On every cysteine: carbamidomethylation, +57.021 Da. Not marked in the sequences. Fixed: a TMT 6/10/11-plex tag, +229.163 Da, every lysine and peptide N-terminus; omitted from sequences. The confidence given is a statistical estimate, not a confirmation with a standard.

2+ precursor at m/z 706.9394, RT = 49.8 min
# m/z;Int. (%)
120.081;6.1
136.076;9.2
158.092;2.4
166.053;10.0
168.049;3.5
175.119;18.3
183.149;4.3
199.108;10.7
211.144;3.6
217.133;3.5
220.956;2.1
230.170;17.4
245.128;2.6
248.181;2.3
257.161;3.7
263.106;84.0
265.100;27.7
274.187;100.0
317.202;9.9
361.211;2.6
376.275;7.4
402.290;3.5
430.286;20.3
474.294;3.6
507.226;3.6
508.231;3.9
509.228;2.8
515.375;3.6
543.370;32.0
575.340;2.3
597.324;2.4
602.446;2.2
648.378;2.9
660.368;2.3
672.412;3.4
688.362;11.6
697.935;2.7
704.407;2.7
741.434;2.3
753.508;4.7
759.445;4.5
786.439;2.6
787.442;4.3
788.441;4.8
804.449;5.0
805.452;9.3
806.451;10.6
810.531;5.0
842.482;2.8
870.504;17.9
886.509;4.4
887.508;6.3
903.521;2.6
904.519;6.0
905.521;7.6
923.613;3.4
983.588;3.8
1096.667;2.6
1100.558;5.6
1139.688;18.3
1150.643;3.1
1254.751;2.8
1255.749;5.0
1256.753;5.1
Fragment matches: y1 175.119 | y2 274.187 | y6 660.368 | y8 870.504 | y9 983.588 | y10 1096.667 | b1 317.202 | b2 430.286 | b3 543.370 | b5 753.508 | b6 810.531 | b7 923.613 | b9 1139.688 | y1-NH3 158.092 | y2-NH3 257.161 | a2 402.290 | a3 515.375 | prec-H2O^2+ 697.935 | internal-LP-CO 183.149 | internal-LP 211.144 | internal-PIGITD 597.324 | intact tag 230.170
Hits:
1. SLLPIGITDVR (99%)
Chemical formula: C61[13C]4H114N15[15N]O18
Monoisotopic mass: 1411.8602 Da
Precursor mass error: +2.9 ppm
Bond coverage: 8 of 10
Protein: Glutamate 5-kinase (proB, A0A6P1ZGX7)

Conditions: The origin of the sample is Oceanidesulfovibrio marinus. Sample conditions: run type: fraction series; strain: CS1; material: cells. The proteins had been digested by trypsin. Fragmentation by HCD; spectra measured on Q Exactive Plus.